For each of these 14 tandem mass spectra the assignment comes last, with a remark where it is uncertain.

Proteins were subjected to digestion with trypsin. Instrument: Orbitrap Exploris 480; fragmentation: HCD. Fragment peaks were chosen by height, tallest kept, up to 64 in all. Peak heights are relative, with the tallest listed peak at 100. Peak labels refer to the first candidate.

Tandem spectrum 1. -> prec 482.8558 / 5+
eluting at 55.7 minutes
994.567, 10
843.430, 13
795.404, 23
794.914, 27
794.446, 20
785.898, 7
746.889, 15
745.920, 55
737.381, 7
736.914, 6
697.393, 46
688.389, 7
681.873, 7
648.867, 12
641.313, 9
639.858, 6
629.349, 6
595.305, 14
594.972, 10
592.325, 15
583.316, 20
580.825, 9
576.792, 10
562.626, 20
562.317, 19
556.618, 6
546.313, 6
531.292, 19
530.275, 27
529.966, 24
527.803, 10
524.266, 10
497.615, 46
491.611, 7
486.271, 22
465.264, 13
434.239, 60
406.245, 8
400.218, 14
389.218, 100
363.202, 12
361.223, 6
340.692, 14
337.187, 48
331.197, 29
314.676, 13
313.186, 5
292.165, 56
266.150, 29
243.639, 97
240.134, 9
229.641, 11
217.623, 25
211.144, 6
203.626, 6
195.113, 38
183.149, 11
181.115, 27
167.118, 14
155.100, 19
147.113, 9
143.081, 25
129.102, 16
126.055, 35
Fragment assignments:
mz,ion
147.113,y1
331.197,y3
576.792,y10^2
641.313,y11^2
794.914,y14^2
530.275,y14^3
843.430,y15^2
562.626,y15^3
594.972,y16^3
143.081,b2
240.134,b3
337.187,b4
434.239,b5
531.292,b6
129.102,y1-18
313.186,y3-18
400.218,y4-98
524.266,y9-18^2
527.803,y10-98^2
592.325,y11-98^2
648.867,y12-98^2
697.393,y13-98^2
737.381,y13-18^2
745.920,y14-98^2
785.898,y14-18^2
794.446,y15-98^2
406.245,a5
266.150,int(APP)
292.165,int(PPP)
363.202,int(APPP)
389.218,int(PPPP)
486.271,int(PPPPP)
595.305,y16^3 13C
Peptide: AAPPPPPPPPPLESSPRVKS[Phospho]PSK (70%); alternatively AAPPPPPPPPPLES[Phospho]SPRVKSPSK (15%); alternatively AAPPPPPPPPPLESS[Phospho]PRVKSPSK (10%)
The peaks do not settle the modification site.

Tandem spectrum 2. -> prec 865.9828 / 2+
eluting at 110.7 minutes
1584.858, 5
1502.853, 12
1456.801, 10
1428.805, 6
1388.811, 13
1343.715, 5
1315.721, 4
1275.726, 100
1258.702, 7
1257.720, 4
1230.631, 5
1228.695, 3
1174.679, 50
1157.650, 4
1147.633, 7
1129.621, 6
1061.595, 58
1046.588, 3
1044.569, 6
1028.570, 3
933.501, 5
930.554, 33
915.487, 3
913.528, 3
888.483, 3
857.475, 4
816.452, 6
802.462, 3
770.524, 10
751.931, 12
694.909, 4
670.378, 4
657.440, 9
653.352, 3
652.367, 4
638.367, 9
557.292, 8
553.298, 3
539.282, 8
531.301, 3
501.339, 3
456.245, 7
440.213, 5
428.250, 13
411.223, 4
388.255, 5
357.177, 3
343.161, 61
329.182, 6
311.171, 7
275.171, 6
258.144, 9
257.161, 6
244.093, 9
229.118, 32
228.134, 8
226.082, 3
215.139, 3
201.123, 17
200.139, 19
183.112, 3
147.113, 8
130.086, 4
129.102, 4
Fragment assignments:
mz,ion
147.113,y1
275.171,y2
388.255,y3
501.339,y4
657.440,y5
770.524,y6
930.554,y7
1061.595,y8
531.301,y8^2
1174.679,y9
1275.726,y10
638.367,y10^2
1388.811,y11
694.909,y11^2
1502.853,y12
751.931,y12^2
816.452,y13^2
229.118,b2
343.161,b3
456.245,b4
557.292,b5
670.378,b6
1230.631,b10
1343.715,b11
1456.801,b12
1584.858,b13
129.102,y1-18
130.086,y1-17
257.161,y2-18
258.144,y2-17
913.528,y7-17
1044.569,y8-17
1157.650,y9-17
1257.720,y10-18
1258.702,y10-17
539.282,b5-18
652.367,b6-18
653.352,b6-17
201.123,a2
428.250,a4
1315.721,a11
1428.805,a12
857.475,parent-17^2
200.139,int(NI-28)
215.139,int(IT)
226.082,int(EN-18)
228.134,int(NI)
244.093,int(EN)
311.171,int(NIT-18)
329.182,int(NIT)
357.177,int(ENI)
Peptide: VENITLMC[Carbamidomethyl]LRILQK (99%)

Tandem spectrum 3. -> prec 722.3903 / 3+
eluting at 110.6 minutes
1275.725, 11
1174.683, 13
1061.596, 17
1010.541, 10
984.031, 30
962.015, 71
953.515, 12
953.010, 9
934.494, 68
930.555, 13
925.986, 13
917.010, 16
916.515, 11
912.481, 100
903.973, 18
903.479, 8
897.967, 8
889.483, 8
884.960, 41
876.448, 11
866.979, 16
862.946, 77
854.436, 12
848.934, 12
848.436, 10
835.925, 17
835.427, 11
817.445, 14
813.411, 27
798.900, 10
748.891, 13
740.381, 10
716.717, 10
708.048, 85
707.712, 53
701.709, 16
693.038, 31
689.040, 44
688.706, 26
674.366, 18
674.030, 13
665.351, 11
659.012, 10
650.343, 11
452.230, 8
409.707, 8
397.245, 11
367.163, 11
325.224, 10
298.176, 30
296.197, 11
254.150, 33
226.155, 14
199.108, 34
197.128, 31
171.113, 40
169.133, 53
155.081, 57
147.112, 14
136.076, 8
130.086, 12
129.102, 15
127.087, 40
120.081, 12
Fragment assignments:
mz,ion
147.112,y1
930.555,y7
1061.596,y8
1174.683,y9
1275.725,y10
835.427,y13^2
884.960,y14^2
934.494,y15^2
984.031,y16^2
688.706,y17^3
199.108,b2
298.176,b3
397.245,b4
129.102,y1-18
130.086,y1-17
876.448,y14-17^2
925.986,y15-17^2
171.113,a2
716.717,parent-17^3
296.197,int(PVV)
689.040,y17^3 13C
835.925,y13^2 13C
Peptide: TPVVVENITLMC[Carbamidomethyl]LRILQK and a potassium ion in place of a proton (+37.956 Da), position not fixed by the fragments (90%)

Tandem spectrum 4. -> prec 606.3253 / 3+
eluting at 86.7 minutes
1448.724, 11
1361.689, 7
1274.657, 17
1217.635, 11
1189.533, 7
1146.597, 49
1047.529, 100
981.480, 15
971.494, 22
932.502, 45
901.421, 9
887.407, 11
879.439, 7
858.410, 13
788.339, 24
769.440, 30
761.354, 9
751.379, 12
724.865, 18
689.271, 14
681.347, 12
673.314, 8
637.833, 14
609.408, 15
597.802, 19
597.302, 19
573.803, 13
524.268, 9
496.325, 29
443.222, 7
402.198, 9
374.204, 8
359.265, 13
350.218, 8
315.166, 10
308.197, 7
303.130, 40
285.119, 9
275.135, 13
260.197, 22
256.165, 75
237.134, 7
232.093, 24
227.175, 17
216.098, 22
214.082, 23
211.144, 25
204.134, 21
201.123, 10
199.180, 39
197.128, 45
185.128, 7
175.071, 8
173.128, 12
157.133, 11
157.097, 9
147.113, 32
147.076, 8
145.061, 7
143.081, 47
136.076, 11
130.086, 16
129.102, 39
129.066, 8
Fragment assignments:
mz,ion
147.113,y1
260.197,y2
359.265,y3
496.325,y4
609.408,y5
769.440,y6
932.502,y7
1047.529,y8
524.268,y8^2
1146.597,y9
573.803,y9^2
1217.635,y10
1274.657,y11
637.833,y11^2
1361.689,y12
681.347,y12^2
1448.724,y13
724.865,y13^2
143.081,b2
256.165,b3
129.102,y1-18
130.086,y1-17
129.066,int(GA)
145.061,int(SG)
147.076,int(SS-28)
157.133,int(AL-28)
173.128,int(LS-28)
175.071,int(SS)
185.128,int(AL)
199.180,int(LL-28)
201.123,int(LS)
214.082,int(SSG-18)
216.098,int(SGA)
227.175,int(LL)
232.093,int(SSG)
237.134,int(HV)
303.130,int(SSGA)
315.166,int(SGAV)
350.218,int(LHV)
136.076,imm(Y)
Peptide: AALLSSGAVDYC[Carbamidomethyl]LHVLK (99%)

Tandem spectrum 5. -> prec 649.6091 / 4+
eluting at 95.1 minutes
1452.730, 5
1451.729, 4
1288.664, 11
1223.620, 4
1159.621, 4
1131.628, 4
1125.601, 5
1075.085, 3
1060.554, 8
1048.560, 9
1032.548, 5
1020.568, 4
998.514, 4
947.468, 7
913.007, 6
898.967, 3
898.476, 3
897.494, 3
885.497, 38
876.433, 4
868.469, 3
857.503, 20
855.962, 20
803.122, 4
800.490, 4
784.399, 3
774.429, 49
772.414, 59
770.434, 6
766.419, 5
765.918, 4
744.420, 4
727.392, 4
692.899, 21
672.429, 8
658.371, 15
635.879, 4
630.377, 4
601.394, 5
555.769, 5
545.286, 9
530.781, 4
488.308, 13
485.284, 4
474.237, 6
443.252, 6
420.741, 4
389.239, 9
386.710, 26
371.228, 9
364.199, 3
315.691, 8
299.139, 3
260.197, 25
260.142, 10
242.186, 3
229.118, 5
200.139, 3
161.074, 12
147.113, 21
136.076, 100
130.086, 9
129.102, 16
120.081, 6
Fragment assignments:
mz,ion
147.113,y1
260.197,y2
389.239,y3
488.308,y4
601.394,y5
672.429,y6
800.490,y7
635.879,y11^2
692.899,y12^2
774.429,y13^2
855.962,y14^2
803.122,y20^3
545.286,b4
658.371,b5
772.414,b6
386.710,b6^2
885.497,b7
443.252,b7^2
1048.560,b8
129.102,y1-18
130.086,y1-17
242.186,y2-18
371.228,y3-18
765.918,y13-17^2
868.469,b7-17
161.074,a1
260.142,a2
630.377,a5
744.420,a6
857.503,a7
1020.568,a8
229.118,int(VE)
485.284,int(RTIN)
136.076,imm(Y)
766.419,y13-17^2 13C
Peptide: [Carbamidomethyl]-MVRTINLYYNNRTVQAIVELK (75%)

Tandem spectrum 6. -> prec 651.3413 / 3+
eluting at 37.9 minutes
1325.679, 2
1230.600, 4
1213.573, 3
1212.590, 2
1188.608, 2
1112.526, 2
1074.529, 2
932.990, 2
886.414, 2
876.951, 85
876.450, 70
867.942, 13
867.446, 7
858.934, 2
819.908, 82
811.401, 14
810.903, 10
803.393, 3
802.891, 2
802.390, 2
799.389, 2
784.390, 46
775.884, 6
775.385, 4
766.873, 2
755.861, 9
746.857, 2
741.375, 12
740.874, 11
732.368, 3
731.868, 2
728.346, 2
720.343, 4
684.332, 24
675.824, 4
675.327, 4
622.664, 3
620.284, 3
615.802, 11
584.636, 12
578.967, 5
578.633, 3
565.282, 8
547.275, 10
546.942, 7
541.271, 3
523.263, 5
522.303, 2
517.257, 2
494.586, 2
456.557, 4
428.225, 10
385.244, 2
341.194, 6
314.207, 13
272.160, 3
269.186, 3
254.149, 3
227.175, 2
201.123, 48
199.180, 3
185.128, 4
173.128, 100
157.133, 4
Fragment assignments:
mz,ion
341.194,y2
428.225,y3
565.282,y4
728.346,y5
799.389,y6
886.414,y7
1230.600,y10
615.802,y10^2
684.332,y11^2
740.874,y12^2
784.390,y13^2
819.908,y14^2
546.942,y14^3
876.450,y15^2
584.636,y15^3
932.990,y16^2
201.123,b2
314.207,b3
385.244,b4
547.275,y4-18
1112.526,y9-17
1212.590,y10-18
1213.573,y10-17
675.327,y11-18^2
675.824,y11-17^2
731.868,y12-18^2
775.385,y13-18^2
775.884,y13-17^2
810.903,y14-18^2
811.401,y14-17^2
867.446,y15-18^2
867.942,y15-17^2
173.128,a2
157.133,int(LA-28)
185.128,int(LA)
199.180,int(LL-28)
227.175,int(LL)
254.149,int(LAS-18)
272.160,int(LAS)
732.368,y12-18^2 13C
741.375,y12^2 13C
876.951,y15^2 13C
Peptide: SLLASLHTSRSAYHSH[Carbamidomethyl]K (70%)

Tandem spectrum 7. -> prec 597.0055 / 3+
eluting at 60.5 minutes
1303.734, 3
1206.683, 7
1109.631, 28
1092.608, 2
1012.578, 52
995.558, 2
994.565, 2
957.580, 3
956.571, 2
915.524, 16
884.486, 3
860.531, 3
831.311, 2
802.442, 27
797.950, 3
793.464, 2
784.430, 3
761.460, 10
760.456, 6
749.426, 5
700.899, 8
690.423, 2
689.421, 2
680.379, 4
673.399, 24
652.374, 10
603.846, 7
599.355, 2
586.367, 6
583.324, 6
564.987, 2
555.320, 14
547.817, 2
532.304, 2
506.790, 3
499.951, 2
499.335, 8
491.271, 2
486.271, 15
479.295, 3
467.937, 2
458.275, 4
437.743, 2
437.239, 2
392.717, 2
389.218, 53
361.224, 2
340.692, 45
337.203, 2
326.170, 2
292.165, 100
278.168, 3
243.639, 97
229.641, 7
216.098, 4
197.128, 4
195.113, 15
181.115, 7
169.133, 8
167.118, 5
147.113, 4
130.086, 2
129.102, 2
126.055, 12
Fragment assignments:
mz,ion
147.113,y1
499.335,y4
586.367,y5
673.399,y6
337.203,y6^2
802.442,y7
915.524,y8
1012.578,y9
506.790,y9^2
1109.631,y10
555.320,y10^2
1206.683,y11
603.846,y11^2
1303.734,y12
652.374,y12^2
700.899,y13^2
749.426,y14^2
499.951,y14^3
797.950,y15^2
532.304,y15^3
195.113,b2
292.165,b3
389.218,b4
486.271,b5
583.324,b6
680.379,b7
129.102,y1-18
130.086,y1-17
784.430,y7-18
392.717,y7-18^2
994.565,y9-18
995.558,y9-17
1092.608,y10-17
167.118,a2
361.224,a4
458.275,a5
437.239,int(PPLE)
599.355,int(PPPPPL)
Peptide: PPPPPPPPPLESSPRVK (99%)

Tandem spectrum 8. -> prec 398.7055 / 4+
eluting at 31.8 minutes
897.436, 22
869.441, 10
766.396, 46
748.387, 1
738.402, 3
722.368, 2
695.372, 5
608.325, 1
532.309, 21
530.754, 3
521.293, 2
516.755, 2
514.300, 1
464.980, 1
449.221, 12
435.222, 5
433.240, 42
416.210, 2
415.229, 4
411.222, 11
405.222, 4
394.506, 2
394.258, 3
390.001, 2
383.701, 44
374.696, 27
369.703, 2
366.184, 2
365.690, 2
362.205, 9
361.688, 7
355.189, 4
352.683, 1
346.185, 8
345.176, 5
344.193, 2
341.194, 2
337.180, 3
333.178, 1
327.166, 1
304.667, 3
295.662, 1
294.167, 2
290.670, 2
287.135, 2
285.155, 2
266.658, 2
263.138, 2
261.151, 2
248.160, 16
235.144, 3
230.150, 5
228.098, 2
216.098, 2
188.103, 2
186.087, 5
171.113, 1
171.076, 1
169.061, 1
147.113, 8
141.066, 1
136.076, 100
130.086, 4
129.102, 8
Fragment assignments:
mz,ion
147.113,y1
248.160,y2
362.205,y3
433.240,y4
532.309,y5
266.658,y5^2
695.372,y6
294.167,b2
521.293,b4
261.151,b4^2
608.325,b5
304.667,b5^2
355.189,b6^2
766.396,b7
383.701,b7^2
897.436,b8
449.221,b8^2
530.754,b9^2
129.102,y1-18
130.086,y1-17
230.150,y2-18
344.193,y3-18
345.176,y3-17
415.229,y4-18
416.210,y4-17
514.300,y5-18
295.662,b5-18^2
346.185,b6-18^2
748.387,b7-18
374.696,b7-18^2
738.402,a7
869.441,a8
171.113,int(VA)
186.087,int(AN)
188.103,int(NT-28)
216.098,int(NT)
235.144,int(YV-28)
263.138,int(YV)
285.155,int(VAN)
287.135,int(ANT)
136.076,imm(Y)
Peptide: HRLNSTGMYVANTK (99%)

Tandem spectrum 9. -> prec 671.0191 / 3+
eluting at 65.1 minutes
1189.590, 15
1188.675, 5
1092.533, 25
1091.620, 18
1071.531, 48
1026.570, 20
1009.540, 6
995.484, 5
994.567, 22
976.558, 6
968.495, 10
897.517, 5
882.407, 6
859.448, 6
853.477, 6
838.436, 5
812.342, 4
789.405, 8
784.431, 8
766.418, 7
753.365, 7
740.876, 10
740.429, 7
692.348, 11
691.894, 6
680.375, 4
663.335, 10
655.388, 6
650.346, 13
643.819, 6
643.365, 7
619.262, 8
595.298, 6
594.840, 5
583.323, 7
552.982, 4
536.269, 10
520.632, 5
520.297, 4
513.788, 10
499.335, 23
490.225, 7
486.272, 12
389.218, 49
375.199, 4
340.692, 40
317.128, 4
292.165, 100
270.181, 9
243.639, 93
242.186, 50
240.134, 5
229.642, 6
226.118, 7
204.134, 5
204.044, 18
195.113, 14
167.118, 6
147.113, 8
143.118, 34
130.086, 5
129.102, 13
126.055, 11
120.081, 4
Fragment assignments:
mz,ion
147.113,y1
499.335,y4
753.365,y6
882.407,y7
995.484,y8
1092.533,y9
1189.590,y10
595.298,y10^2
643.819,y11^2
692.348,y12^2
740.876,y13^2
789.405,y14^2
240.134,b3
129.102,y1-18
130.086,y1-17
655.388,y6-98
784.431,y7-98
897.517,y8-98
994.567,y9-98
1091.620,y10-98
1188.675,y11-98
594.840,y11-98^2
643.365,y12-98^2
691.894,y13-98^2
740.429,y14-98^2
292.165,int(PPP)
389.218,int(PPPP)
486.272,int(PPPPP)
583.323,int(PPPPPP)
Peptide: AAPPPPPPPPPLESS[Phospho]PRVK (85%); alternatively AAPPPPPPPPPLES[Phospho]SPRVK (10%)
The peaks do not settle the modification site.

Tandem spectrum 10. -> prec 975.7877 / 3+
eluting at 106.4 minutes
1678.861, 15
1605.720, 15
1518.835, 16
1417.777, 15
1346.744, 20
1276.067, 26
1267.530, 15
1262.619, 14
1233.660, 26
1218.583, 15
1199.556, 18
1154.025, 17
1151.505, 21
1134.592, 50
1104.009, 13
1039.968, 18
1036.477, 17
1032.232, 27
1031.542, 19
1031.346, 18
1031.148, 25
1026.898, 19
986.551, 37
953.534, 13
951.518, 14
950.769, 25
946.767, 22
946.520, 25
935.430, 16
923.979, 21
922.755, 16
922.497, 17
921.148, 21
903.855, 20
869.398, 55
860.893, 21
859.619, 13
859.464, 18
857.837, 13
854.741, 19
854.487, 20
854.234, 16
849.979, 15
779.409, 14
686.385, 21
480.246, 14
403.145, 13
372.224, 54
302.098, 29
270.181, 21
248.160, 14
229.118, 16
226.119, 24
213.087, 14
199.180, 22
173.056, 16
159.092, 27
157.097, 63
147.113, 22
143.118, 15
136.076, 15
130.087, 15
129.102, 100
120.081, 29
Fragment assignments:
mz,ion
147.113,y1
480.246,y4
779.409,y6
1134.592,y9
1233.660,y10
1346.744,y11
1417.777,y12
1518.835,y13
1678.861,y14
173.056,b2
302.098,b3
403.145,b4
129.102,y1-18
130.087,y1-17
120.081,imm(F)
Peptide: DGETSGSQEDQLC[Carbamidomethyl]TALVNQLNK[Carbamidomethyl]FADK (70%)

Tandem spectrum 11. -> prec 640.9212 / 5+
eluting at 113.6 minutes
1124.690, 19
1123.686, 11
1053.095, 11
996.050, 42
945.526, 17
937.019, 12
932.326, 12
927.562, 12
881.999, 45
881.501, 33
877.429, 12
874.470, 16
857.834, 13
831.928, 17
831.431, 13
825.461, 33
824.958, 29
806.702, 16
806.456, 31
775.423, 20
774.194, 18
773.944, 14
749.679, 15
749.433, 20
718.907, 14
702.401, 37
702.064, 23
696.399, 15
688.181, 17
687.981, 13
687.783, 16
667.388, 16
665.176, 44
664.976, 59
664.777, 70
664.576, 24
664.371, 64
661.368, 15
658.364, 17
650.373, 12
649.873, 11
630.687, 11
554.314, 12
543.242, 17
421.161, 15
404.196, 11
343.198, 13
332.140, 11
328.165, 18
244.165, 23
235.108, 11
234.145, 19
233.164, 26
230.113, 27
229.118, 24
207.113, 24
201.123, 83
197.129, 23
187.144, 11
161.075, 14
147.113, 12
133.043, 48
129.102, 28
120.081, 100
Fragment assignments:
mz,ion
147.113,y1
244.165,y2
667.388,y6
649.873,y10^2
775.423,y12^2
824.958,y13^2
881.501,y14^2
945.526,y15^2
630.687,y15^3
996.050,y16^2
664.371,y16^3
702.064,y17^3
543.242,b5
129.102,y1-18
937.019,y15-17^2
932.326,b8-18
343.198,a3
120.081,imm(F)
133.043,imm(C(cam))
650.373,y10^2 13C
702.401,y17^3 13C
825.461,y13^2 13C
881.999,y14^2 13C
Peptide: QLEGDC[Carbamidomethyl]C[Carbamidomethyl]SFITQLVNHFWK[Carbamidomethyl]LHASKPK (25%); alternatively QLEGDC[Carbamidomethyl]C[Carbamidomethyl]SFITQLVNH[Carbamidomethyl]FWKLHASKPK (10%)
The peaks do not settle the modification site.

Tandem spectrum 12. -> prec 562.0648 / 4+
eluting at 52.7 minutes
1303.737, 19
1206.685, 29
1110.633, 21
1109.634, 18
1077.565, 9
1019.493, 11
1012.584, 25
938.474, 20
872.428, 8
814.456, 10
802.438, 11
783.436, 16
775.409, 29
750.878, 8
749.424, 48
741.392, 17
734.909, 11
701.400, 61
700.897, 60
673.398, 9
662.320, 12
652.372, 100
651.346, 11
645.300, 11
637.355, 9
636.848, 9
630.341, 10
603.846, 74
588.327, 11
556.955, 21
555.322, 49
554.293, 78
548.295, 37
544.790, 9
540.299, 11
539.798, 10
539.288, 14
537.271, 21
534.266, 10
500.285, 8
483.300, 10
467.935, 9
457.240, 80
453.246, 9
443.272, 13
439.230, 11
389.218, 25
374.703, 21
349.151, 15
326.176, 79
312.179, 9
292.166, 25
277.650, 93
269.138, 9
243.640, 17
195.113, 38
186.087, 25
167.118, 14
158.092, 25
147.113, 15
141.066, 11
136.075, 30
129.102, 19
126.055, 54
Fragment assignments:
mz,ion
147.113,y1
167.118,y4^3
673.398,y6
802.438,y7
1012.584,y9
1109.634,y10
555.322,y10^2
1206.685,y11
603.846,y11^2
1303.737,y12
652.372,y12^2
700.897,y13^2
749.424,y14^2
457.240,b4
554.293,b5
277.650,b5^2
651.346,b6
326.176,b6^2
374.703,b7^2
129.102,y1-18
439.230,b4-18
537.271,b5-17
269.138,b5-17^2
195.113,int(PP)
292.166,int(PPP)
389.218,int(PPPP)
701.400,y13^2 13C
1110.633,y10 13C
Peptide: EK[Carbamidomethyl]AAPPPPPPPPPLESSPRVK (30%); alternatively E[Carbamidomethyl]KAAPPPPPPPPPLESSPRVK (25%); alternatively [Carbamidomethyl]-EKAAPPPPPPPPPLESSPRVK (10%)
The peaks do not settle the modification site.

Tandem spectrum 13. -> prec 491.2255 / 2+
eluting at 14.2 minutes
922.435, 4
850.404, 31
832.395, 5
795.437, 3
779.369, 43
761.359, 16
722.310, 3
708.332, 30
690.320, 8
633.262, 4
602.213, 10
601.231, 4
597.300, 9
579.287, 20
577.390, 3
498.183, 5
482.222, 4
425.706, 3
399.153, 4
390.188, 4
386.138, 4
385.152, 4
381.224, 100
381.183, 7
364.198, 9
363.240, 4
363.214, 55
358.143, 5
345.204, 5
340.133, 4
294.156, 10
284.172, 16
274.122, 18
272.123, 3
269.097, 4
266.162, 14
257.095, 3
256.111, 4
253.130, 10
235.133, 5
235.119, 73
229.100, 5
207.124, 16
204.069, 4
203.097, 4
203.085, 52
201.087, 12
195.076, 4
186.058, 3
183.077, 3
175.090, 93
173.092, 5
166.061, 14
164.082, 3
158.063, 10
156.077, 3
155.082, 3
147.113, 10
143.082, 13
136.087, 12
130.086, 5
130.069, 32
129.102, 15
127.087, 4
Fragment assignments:
mz,ion
147.113,y1
284.172,y2
381.224,y3
579.287,y5
708.332,y6
779.369,y7
390.188,y7^2
850.404,y8
425.706,y8^2
203.085,b2
274.122,b3
601.231,b6
129.102,y1-18
130.086,y1-17
266.162,y2-18
363.214,y3-18
364.198,y3-17
690.320,y6-18
761.359,y7-18
381.183,y7-18^2
832.395,y8-18
256.111,b3-18
385.152,b4-18
175.090,a2
482.222,parent-18^2
143.082,int(AA)
173.092,int(AE-28)
183.077,int(AE-18)
201.087,int(AE)
207.124,int(PH-28)
235.119,int(PH)
272.123,int(AAE)
399.153,int(AET[Dehydrated]D)
Peptide: MAAET[Dehydrated]DPHK (35%); alternatively MAAETD[Dehydrated]PHK (30%); alternatively MAAE[Dehydrated]TDPHK (25%)
The peaks do not settle the modification site.

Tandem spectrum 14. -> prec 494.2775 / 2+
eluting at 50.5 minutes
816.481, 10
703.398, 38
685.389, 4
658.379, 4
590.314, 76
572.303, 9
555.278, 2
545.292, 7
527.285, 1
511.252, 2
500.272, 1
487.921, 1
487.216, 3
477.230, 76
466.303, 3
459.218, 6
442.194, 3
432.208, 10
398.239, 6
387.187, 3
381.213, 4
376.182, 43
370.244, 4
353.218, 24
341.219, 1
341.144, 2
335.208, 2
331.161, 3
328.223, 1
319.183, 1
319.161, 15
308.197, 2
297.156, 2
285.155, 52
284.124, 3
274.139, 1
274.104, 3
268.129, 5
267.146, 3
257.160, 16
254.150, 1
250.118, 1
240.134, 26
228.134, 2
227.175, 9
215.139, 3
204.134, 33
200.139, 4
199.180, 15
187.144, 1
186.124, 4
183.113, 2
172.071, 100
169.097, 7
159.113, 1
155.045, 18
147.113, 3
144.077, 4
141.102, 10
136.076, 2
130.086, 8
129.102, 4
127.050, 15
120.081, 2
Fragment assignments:
mz,ion
147.113,y1
319.161,y2
376.182,y3
477.230,y4
590.314,y5
703.398,y6
816.481,y7
172.071,b2
285.155,b3
398.239,b4
129.102,y1-18
130.086,y1-17
459.218,y4-18
572.303,y5-18
685.389,y6-18
155.045,b2-17
267.146,b3-18
268.129,b3-17
381.213,b4-17
144.077,a2
257.160,a3
370.244,a4
187.144,int(LT-28)
199.180,int(LL-28)
200.139,int(NL-28)
215.139,int(LT)
227.175,int(LL)
228.134,int(NL)
328.223,int(LLT)
341.219,int(NLL)
Peptide: GNLLLTGD[Carbamidomethyl]K (70%)